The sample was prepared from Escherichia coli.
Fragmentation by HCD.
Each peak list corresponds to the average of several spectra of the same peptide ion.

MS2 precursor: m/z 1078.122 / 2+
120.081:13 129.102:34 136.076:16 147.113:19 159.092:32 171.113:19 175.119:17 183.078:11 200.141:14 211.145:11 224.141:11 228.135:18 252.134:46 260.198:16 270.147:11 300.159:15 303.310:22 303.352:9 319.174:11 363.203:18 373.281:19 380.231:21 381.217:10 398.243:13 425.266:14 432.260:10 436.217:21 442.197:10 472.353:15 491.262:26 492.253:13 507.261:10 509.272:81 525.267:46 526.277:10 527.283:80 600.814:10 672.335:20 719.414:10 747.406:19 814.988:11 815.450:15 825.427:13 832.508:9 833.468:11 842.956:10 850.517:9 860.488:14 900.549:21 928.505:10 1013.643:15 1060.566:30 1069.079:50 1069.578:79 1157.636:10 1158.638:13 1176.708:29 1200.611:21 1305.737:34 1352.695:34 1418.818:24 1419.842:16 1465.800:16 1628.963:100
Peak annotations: y1-H2O 129.102; imm Y 136.076; y1 147.113; int. LN-CO 200.141; int. PI 211.145; int. LN 228.135; b2-H2O 252.134; y2 260.198; b2 270.147; y3 373.281; b3-H2O 380.231; b3-NH3 381.217; b3 398.243; y4 472.353; b4-H2O 509.272; b4 527.283; b6-H2O 719.414; y14++ 814.988; b7-H2O 832.508; b7-NH3 833.468; b7 850.517; y8 900.549; y9 1013.643; y10 1176.708; y11 1305.737; b11-NH3 1352.695; y12 1418.818; y12 13C 1419.842; y14 1628.963
Suggested sequence: [Acetyl]-LNKEPIIEYLNSNIVLLK, probability 0.65; LNK[Acetyl]EPIIEYLNSNIVLLK, probability 0.35
Source protein: Aconitate hydratase B (acnB, P36683)
Protein positions: 611-628